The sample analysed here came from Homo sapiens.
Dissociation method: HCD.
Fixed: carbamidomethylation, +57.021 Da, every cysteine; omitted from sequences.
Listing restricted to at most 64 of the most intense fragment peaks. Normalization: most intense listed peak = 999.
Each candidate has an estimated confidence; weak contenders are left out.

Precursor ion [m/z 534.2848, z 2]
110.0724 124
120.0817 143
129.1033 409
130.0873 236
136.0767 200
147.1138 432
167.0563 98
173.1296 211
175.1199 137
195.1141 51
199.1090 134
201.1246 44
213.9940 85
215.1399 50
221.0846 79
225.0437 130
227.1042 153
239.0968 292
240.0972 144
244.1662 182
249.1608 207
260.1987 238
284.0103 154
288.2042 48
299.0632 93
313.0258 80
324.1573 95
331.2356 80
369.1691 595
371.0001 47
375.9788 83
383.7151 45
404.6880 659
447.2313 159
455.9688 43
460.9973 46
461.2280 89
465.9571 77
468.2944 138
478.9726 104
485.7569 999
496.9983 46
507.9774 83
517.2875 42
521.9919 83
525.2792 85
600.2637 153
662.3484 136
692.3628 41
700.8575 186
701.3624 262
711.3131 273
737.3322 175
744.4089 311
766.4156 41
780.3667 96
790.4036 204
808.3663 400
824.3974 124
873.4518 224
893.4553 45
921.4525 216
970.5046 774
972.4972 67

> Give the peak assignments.
y1 = 147.1138, y2 = 260.1987, y3 = 331.2356, y4 = 468.2944, y6 = 744.4089, y7 = 873.4518, y8 = 970.5046, y8(2+) = 485.7569, b2 = 195.1141, b3 = 324.1573, b6 = 737.3322, b6(2+) = 369.1691, b7 = 808.3663, b7(2+) = 404.6880, b8 = 921.4525, b8(2+) = 461.2280, y1-H2O = 129.1033, y1-NH3 = 130.0873, a8 = 893.4553, parent-H2O(2+) = 525.2792, internal-PE-CO = 199.1090, internal-PE = 227.1042, internal-PEFEHA = 711.3131, immonium H = 110.0724, immonium F = 120.0817

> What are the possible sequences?
PPEFEHAIK [0.99]

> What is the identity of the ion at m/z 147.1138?
That peak, m/z 147.1138, is y1: the last residue (K), charge 1+.